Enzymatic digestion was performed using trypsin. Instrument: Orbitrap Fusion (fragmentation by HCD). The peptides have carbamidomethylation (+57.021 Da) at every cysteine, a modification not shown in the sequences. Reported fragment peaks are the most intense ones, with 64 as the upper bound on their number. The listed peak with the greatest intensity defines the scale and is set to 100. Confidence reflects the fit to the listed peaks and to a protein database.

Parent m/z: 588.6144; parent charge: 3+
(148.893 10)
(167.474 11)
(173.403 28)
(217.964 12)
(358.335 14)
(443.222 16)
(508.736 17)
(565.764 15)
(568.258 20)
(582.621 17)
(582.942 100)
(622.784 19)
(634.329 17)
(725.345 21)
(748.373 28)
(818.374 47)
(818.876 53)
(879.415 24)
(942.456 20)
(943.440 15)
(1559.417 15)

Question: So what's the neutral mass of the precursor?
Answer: It is 1762.821 Da, since (m/z − 1.00728) × 3 gives that value.

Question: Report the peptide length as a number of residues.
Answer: Residue count: 15.

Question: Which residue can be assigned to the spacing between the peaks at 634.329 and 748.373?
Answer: A gap of 114.044 fits asparagine (N), residue mass 114.043.

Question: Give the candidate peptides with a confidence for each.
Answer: KGECVTFGHNNFTPR 0.99

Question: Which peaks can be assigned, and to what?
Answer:
- 582.942: precursor-NH3+++
- 818.876: y14++ iso1
- 818.374: y14++
- 748.373: y6+
- 879.415: b8+
- 725.345: y12++
- 942.456: y8+
- 622.784: b11++
- 634.329: y5+
- 508.736: b9++
- 582.621: precursor-H2O+++
- 443.222: y7++
- 565.764: b10++